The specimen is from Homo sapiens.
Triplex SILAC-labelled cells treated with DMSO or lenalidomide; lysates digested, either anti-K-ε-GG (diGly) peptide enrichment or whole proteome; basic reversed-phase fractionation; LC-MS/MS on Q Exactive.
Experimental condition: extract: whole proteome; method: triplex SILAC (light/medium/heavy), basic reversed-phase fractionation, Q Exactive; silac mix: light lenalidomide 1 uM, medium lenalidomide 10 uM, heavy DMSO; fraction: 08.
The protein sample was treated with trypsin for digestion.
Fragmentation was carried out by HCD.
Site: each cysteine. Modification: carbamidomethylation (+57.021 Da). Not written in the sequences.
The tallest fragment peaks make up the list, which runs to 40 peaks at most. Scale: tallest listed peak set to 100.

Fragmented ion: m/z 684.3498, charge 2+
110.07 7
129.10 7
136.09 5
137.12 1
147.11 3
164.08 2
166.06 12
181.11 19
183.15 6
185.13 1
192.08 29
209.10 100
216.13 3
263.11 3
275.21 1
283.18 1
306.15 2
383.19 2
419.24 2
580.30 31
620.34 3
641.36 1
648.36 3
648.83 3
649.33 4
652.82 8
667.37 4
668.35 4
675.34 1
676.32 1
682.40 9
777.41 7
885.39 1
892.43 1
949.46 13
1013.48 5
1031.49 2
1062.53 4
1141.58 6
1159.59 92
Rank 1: AHPLGDEGGTASKK
Confidence in the match: 0.99
Mods: none | Formula: C57H94N18O21 | Intensity explained: 76% | Protein's organism: Homo sapiens | Precursor neutral mass: 1366.685 Da | Order not shown by the fragments: G8-S12
Fragment annotation: 209.10 -> b2 | 1159.59 -> y12 | 580.30 -> y12++ | 181.11 -> a2 | 949.46 -> y10 | 129.10 -> y1-H2O | 110.07 -> imm(H) | 777.41 -> y8 | 1141.58 -> y12-H2O | 1062.53 -> y11 | 649.33 -> y13++ isotope | 147.11 -> y1 | 648.83 -> y13++ | 648.36 -> y7 | 216.13 -> internal SK | 383.19 -> internal PLGD | 419.24 -> b4 | 306.15 -> b3 | 675.34 -> p-H2O++ | 275.21 -> y2 | 892.43 -> y9